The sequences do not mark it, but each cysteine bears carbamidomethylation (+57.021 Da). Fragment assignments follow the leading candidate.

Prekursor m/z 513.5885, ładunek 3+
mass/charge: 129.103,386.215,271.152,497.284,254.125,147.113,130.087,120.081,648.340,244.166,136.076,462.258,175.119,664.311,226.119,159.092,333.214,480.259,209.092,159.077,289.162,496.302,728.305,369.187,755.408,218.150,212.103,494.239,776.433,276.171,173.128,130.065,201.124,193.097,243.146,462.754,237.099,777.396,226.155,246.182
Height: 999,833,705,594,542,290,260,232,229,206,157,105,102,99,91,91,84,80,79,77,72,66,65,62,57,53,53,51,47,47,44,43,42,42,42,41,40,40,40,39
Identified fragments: 120.081: F immonium; 129.103: y1-H2O; 130.087: y1-NH3; 147.113: y1; 159.092: W immonium; 226.119: b2-NH3; 243.146: b2; 246.182: y2; 333.214: y3; 462.258: y4; 648.340: y5; 776.433: y6
Candidate: NKEEDFKWESVK - 99%
Molecular formula: C69H103N17O23
Neutral mass: 1537.744 Da
Residues the ladder does not order: N1-K2, E3-F6

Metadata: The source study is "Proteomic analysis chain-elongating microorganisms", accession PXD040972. The enzyme used for digestion was trypsin. Setup: Q Exactive, HCD.